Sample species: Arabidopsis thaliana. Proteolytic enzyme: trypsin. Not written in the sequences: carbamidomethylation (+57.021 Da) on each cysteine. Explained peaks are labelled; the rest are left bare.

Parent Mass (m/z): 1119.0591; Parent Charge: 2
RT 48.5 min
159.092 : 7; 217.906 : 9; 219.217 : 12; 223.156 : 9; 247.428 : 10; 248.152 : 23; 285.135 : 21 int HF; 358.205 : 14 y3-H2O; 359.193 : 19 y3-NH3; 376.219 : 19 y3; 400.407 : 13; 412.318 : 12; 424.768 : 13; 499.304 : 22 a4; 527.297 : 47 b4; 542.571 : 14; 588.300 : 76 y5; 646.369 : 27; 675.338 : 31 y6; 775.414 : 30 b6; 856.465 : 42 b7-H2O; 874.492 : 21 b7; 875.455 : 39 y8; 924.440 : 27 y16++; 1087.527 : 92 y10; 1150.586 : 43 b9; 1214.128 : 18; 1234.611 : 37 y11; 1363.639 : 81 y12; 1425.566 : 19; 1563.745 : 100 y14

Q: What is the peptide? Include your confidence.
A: LYIHFTVEFPDSLSPDQTK
Match confidence: near certain

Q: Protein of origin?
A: Chaperone protein dnaJ 3 (ATJ3, Q94AW8), residues 334 to 352; it is shared, with other genes numbering 1.

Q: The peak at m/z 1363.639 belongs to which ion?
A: At m/z 1363.639: y12, corresponding to the last 12 residues (EFPDSLSPDQTK), charge 1+.